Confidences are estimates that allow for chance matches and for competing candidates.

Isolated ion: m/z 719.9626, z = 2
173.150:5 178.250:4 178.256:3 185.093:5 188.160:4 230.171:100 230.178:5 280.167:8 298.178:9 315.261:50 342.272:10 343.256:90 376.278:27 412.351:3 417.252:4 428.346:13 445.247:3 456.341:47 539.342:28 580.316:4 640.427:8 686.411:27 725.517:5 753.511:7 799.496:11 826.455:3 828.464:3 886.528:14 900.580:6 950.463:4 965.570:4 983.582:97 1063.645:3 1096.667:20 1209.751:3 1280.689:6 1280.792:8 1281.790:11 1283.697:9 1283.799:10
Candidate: (tmt)-IIPSLFYK(tmt)
How sure: 0.99
Not ruled out: nothing close
Modified residues: a TMT 6/10/11-plex tag on the N-terminus and a TMT 6/10/11-plex tag on K8 | Chemical formula: C66[13C]8H117N11[15N]2O15 | Calculated monoisotopic mass: 1437.9001 Da | Matched intensity: 85% | Bond coverage: 7 of 7 | Species: Desulfitobacterium hafniense | Observed mass: 1437.911 Da | Residues the ladder does not order: none
Ions assigned: 376.278 [y1 +K(tmt)], 539.342 [y2 +Y], 686.411 [y3 +F], 799.496 [y4 +L], 886.528 [y5 +S], 983.582 [y6 +P], 1096.667 [y7 +I], 343.256 [b1 +(tmt)-I], 456.341 [b2 +I], 640.427 [b4 +PS], 753.511 [b5 +L], 900.580 [b6 +F], 1063.645 [b7 +Y], 965.570 [y6-H2O], 315.261 [a1], 428.346 [a2], 725.517 [a5], 185.093 [internal-PS], 280.167 [internal-IPS-H2O], 298.178 [internal-IPS], 445.247 [internal-PSLF], 230.171 [cleaved tag]

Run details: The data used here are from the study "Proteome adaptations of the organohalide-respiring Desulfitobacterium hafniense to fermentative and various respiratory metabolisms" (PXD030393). Species sampled: Desulfitobacterium hafniense DCB-2. Experimental condition: strain: DCB-2; material: cells; extract: OFF-Gel peptide fraction; fraction: 12. Digestion protease: trypsin. Instrument: Orbitrap Fusion Lumos; fragmentation: HCD.